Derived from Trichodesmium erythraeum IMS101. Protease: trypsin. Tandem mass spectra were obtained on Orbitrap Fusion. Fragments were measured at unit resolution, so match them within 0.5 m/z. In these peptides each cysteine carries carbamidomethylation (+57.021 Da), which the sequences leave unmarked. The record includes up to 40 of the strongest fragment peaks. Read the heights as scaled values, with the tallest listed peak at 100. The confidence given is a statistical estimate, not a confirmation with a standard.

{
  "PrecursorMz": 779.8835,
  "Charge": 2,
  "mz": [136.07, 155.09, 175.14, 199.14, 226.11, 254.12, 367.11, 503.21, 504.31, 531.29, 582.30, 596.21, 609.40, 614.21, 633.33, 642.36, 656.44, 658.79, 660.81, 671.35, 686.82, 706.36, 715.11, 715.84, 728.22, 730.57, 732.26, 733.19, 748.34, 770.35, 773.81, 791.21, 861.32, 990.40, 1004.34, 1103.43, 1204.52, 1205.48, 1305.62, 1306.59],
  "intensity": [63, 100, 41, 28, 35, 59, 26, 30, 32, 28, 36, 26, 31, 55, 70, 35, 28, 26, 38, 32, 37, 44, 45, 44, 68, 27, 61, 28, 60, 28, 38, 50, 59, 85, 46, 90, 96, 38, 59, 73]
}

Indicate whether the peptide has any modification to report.
No, none to report.

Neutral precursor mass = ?
1557.752 Da, found by subtracting 1.00728 from the m/z and multiplying the difference by 2.

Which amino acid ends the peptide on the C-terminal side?
R = arginine.

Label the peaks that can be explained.
b2 at 155.09; y1 at 175.14; a3 at 226.11; b3 at 254.12; y4 at 504.31; y5 at 633.33; y6 at 748.34; y7 at 861.32; y8 at 990.40; y9 at 1103.43; y10 at 1204.52; y10 M+1 at 1205.48; y11 at 1305.62

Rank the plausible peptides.
PGVTTLELDEEAER, high, 99%